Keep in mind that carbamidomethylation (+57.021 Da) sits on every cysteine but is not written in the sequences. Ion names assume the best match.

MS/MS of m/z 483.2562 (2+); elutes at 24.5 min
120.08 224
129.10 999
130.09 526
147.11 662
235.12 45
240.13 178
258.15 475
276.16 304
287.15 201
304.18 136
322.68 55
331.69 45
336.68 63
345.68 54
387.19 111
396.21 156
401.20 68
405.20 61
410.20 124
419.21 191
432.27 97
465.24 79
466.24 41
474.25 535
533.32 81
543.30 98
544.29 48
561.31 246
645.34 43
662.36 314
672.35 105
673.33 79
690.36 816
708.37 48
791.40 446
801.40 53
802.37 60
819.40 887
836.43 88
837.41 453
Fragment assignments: [(147.11, "y1"), (276.16, "y2"), (405.20, "y3"), (304.18, "b2"), (432.27, "b3"), (561.31, "b4"), (690.36, "b5"), (345.68, "b5^2+"), (819.40, "b6"), (410.20, "b6^2+"), (129.10, "y1-H2O"), (130.09, "y1-NH3"), (258.15, "y2-H2O"), (387.19, "y3-H2O"), (287.15, "b2-NH3"), (543.30, "b4-H2O"), (672.35, "b5-H2O"), (673.33, "b5-NH3"), (336.68, "b5-H2O^2+"), (802.37, "b6-NH3"), (401.20, "b6-H2O^2+"), (533.32, "a4"), (662.36, "a5"), (791.40, "a6"), (474.25, "prec-H2O^2+"), (120.08, "imm(F)")]
Ranking:
#1 FRKEEEK | 0.99
Elemental formula: C42H68N12O14
Mass error: +0.1 ppm
Backbone bonds with an ion: 5 of 6
Precursor neutral mass: 964.498 Da

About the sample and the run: The enzyme used for digestion was trypsin. Spectra from Orbitrap Exploris 480, fragmentation method HCD.